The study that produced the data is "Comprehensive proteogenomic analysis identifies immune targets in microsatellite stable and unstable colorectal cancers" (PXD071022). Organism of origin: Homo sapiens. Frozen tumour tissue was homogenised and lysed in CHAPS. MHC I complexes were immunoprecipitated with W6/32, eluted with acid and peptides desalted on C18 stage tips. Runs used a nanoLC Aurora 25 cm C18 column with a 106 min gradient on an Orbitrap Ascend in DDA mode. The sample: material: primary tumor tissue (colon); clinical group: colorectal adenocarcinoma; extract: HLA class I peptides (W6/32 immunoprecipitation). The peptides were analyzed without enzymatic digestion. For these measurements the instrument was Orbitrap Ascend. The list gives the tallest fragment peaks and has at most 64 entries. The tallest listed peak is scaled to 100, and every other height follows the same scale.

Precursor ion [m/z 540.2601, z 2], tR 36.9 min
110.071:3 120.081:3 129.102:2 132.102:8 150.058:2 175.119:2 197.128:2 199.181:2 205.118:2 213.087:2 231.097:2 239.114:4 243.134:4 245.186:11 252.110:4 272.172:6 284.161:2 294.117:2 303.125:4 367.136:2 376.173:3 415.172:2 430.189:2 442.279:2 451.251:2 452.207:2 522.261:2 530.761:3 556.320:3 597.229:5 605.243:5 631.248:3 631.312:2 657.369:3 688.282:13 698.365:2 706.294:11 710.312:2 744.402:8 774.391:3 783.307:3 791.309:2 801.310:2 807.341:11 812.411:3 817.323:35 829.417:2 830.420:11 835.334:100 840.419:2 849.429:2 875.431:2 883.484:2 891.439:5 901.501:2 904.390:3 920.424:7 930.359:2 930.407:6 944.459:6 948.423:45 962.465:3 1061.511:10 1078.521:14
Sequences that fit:
- THHNDTELI (very strong)
Mods: none; Molecular formula: C45H70N14O17; Calculated mass: 1078.5043 Da; Precursor mass error: +1.2 ppm; Matched intensity: 67%; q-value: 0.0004
Fragment annotation: immonium H (110.071); y1+ (132.102); internal TE-H2O (213.087); internal TE (231.097); b2+ (239.114); internal EL (243.134); y2+ (245.186); internal HN (252.110); b5-H2O++ (294.117); b5++ (303.125); internal HND (367.136); b3+ (376.173); b5+ (605.243); b6-H2O+ (688.282); b6+ (706.294); a7+ (807.341); b7-H2O+ (817.323); b7+ (835.334); a8+ (920.424); b8-H2O+ (930.407); b8+ (948.423)